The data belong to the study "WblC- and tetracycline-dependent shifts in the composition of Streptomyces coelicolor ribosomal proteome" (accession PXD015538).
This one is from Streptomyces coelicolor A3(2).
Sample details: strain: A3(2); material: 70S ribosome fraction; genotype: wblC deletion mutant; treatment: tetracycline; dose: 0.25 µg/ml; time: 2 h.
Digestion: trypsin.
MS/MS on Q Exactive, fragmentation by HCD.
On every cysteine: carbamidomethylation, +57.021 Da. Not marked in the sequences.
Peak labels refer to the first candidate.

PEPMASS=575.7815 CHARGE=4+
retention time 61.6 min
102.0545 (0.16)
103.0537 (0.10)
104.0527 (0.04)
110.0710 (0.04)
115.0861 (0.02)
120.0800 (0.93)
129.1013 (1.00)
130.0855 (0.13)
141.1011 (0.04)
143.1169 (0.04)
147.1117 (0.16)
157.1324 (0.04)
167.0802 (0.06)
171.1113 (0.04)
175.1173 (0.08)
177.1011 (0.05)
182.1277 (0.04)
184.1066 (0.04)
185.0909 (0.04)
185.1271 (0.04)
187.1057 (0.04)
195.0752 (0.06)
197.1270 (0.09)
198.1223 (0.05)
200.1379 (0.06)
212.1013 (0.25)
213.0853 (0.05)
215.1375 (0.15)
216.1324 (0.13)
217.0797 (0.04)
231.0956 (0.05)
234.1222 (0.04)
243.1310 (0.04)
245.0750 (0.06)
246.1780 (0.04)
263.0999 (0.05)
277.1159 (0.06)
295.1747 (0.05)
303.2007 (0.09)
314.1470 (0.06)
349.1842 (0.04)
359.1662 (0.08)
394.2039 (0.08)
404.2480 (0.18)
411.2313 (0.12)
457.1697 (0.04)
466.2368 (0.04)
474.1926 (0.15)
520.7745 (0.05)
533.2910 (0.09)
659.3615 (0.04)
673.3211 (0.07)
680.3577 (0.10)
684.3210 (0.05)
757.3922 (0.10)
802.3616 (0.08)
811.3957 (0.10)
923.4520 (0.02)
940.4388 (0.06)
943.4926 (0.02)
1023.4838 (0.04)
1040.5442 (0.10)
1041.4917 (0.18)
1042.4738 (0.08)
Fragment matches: 147.11 y1, 246.18 y2, 303.20 y3, 404.25 y4, 533.29 y5, 680.36 y6, 811.40 y7, 940.44 y8, 1041.49 y9, 200.14 b2, 411.23 b4, 673.32 b6, 802.36 b7, 129.10 y1-18, 130.09 y1-17, 1023.48 y9-18, 684.32 y12-18^2, 1042.47 y18-17^2, 182.13 b2-18, 394.20 b4-17, 184.11 int. PN-28, 198.12 int. SK-18, 212.10 int. PN, 213.09 int. TE-18, 215.14 int. EL-28, 216.13 int. SK, 217.08 int. ES, 231.10 int. TE, 243.13 int. EL, 245.08 int. DE, 263.10 int. FD, 277.12 int. FE, 359.17 int. PNF, 474.19 int. PNFD, 102.05 E immonium, 104.05 M immonium, 120.08 F immonium
Call: KAPNFDELESKTEMFETGVK (confidence 0.99)
Modifications: none | Elemental formula: C101H158N24O35S | Calculated monoisotopic mass: 2299.1042 Da | Error: -3.2 ppm | Explained intensity: 78% | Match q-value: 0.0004 | Organism: Streptomyces coelicolor | Neutral mass: 2299.097 Da | Order not shown by the fragments: K1-A2, P3-N4, F5-D6, L8-K11